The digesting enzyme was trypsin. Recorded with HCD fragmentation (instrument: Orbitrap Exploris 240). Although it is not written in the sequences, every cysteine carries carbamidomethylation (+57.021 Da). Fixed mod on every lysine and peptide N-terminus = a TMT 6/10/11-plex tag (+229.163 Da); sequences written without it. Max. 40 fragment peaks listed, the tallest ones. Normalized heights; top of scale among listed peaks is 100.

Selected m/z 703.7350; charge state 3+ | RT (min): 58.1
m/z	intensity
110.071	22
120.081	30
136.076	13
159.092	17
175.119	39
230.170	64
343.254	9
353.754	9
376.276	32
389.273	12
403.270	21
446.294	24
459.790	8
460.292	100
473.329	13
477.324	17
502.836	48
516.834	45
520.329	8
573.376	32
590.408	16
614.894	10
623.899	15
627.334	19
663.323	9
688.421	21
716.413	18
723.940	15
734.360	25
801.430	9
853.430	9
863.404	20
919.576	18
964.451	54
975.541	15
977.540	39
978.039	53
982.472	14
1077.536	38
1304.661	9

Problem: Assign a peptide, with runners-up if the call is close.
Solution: KFANILTEACSLQR, probability 0.99

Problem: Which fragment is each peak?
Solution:
y1: 175.119
y5: 663.323
y6: 734.360
y7: 863.404
y8: 964.451
y9: 1077.536
y11: 1304.661
b3(2+): 403.270
b4: 919.576
b4(2+): 460.292
b5(2+): 516.834
b6(2+): 573.376
b7(2+): 623.899
b8(2+): 688.421
b9(2+): 723.940
b7-H2O(2+): 614.894
imm(F): 120.081
intact tag: 230.170